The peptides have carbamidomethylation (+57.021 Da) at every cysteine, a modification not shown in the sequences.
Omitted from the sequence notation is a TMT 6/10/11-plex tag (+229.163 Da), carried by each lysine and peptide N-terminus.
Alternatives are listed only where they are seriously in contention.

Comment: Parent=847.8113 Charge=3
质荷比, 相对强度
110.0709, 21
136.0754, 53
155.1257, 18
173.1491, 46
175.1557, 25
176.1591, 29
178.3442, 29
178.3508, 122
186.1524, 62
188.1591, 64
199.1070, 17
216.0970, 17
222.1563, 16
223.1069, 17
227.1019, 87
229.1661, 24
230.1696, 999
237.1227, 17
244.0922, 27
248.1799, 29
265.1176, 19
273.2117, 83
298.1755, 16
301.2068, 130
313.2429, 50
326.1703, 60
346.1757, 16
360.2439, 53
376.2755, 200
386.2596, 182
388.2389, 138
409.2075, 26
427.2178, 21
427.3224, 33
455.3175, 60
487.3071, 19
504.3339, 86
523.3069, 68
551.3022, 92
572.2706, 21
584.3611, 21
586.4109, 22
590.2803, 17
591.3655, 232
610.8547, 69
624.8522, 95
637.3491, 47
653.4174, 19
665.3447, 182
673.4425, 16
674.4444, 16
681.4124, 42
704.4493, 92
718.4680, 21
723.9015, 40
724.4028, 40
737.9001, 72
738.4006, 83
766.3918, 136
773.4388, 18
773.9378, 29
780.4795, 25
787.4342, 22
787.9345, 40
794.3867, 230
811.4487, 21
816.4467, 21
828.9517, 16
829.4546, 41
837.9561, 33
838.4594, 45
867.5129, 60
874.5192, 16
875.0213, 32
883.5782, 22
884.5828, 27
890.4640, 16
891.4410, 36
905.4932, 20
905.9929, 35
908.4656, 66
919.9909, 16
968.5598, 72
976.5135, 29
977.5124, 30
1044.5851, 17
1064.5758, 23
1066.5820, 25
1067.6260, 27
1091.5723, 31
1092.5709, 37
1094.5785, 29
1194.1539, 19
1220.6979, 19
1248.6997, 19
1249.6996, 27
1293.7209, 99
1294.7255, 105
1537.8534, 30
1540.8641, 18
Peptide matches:
  ASYNEPKPEVTYISQK	99%
PTMs: only the fixed ones
Elemental formula: C107[13C]12H188N23[15N]3O34
Theoretical neutral mass: 2540.4095 Da
Mass error: +1.0 ppm
Share of listed intensity explained: 67%
Bond coverage: 14 of 15
Protein: Testis-expressed protein 2 (TEX2, Q8IWB9)
Protein positions: 592-607
Taxon: Homo sapiens
Neutral mass: 2540.412 Da
Assigned peaks: {"230.1696": "tag ion", "591.3655": "y_3", "794.3867": "b_5", "376.2755": "y_1", "665.3447": "b_4", "388.2389": "b_2", "766.3918": "a_5", "301.2068": "b_1", "1294.7255": "y_9 iso1", "1293.7209": "y_9", "624.8522": "b_7++", "551.3022": "b_3", "704.4493": "y_4", "504.3339": "y_2", "738.4006": "b_9++ iso1", "273.2117": "a_1", "737.9001": "b_9++", "968.5598": "y_6", "523.3069": "a_3", "867.5129": "y_5", "326.1703": "int PEV", "136.0754": "imm(Y)", "360.2439": "a_2", "637.3491": "a_4", "838.4594": "b_11++ iso1", "681.4124": "int EPKP", "787.9345": "b_10++ iso1", "891.4410": "b_6", "837.9561": "b_11++", "875.0213": "y_11++ iso1", "1067.6260": "y_7", "1249.6996": "b_7 iso1", "780.4795": "int PKPEV", "787.4342": "b_10++", "427.2178": "int PEVT", "584.3611": "int EPK", "487.3071": "y_2-NH3", "1220.6979": "a_7", "1248.6997": "b_7", "590.2803": "int PEVTY", "828.9517": "b_11-H2O++", "874.5192": "y_11++"}

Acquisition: The study covers Homo sapiens and Mus musculus. Protease for the digest: trypsin. Fragmentation was carried out by HCD, with LTQ Orbitrap as the instrument.